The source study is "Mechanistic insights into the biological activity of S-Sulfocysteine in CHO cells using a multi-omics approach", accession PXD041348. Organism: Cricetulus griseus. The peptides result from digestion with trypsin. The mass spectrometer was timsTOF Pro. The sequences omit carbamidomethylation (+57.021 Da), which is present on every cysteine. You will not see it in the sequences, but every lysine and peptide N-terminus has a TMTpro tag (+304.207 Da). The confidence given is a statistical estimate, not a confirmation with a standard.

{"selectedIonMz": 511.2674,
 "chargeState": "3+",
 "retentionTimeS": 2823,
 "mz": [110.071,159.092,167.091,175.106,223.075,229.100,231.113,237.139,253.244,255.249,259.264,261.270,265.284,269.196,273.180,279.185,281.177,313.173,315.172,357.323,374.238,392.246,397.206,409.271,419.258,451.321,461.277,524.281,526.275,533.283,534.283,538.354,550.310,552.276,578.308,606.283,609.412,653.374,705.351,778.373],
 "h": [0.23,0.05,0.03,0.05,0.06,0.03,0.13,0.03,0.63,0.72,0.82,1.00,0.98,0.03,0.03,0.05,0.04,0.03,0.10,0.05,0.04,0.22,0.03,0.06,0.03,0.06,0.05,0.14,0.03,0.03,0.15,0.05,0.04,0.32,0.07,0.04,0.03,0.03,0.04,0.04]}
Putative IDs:
#1 SCPETDSK - 0.90
Modified residues: only the fixed ones; Chemical formula: C51[13C]14H108N12[15N]4O23S; Theoretical neutral mass: 1530.7845 Da; Backbone bonds with an ion: 6 of 7; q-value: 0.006
Labelled peaks: y1 = 451.321 | y2 = 538.354 | y3 = 653.374 | b1 = 392.246 | b2 = 552.276 | b4 = 778.373 | a2 = 524.281